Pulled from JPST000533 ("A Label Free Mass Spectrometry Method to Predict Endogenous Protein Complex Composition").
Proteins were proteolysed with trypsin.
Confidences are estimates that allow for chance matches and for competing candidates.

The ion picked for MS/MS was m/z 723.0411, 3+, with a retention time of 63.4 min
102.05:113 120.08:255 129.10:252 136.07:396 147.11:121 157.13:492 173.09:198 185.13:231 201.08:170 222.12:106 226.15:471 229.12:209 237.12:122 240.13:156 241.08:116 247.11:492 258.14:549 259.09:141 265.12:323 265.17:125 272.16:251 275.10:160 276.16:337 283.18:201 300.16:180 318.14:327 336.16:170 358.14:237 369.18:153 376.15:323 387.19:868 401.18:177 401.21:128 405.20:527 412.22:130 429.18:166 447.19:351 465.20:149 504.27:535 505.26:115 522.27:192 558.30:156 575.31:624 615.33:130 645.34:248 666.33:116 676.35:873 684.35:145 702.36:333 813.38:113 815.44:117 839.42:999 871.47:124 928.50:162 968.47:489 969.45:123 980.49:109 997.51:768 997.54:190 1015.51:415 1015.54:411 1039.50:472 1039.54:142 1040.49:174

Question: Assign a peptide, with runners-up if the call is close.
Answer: ALEGPKQFGSLAEYTAVEEK
Estimated confidence: 99%

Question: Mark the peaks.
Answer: 102.05 -> immonium E | 120.08 -> immonium F | 136.07 -> immonium Y | 147.11 -> y1 | 157.13 -> a2 | 185.13 -> b2 | 229.12 -> int. VE | 258.14 -> y2-H2O | 259.09 -> int. EE | 265.12 -> int. YT | 276.16 -> y2 | 283.18 -> int. GPK | 300.16 -> int. LEG | 318.14 -> int. YTA-H2O | 336.16 -> int. YTA | 387.19 -> y3-H2O | 401.21 -> int. SLAE | 405.20 -> y3 | 465.20 -> int. AEYT | 504.27 -> y4 | 575.31 -> y5 | 676.35 -> y6 | 839.42 -> y7 | 871.47 -> b8 | 928.50 -> b9 | 968.47 -> y8 | 997.51 -> b10-H2O | 1015.51 -> b10 | 1039.50 -> y9 | 1039.54 -> y19-H2O++

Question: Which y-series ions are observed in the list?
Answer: y1, y2, y3, y4, y5, y6, y7, y8 and y9.

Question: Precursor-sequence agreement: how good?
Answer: We calculate m/z 723.0354, so the error is +7.8 ppm.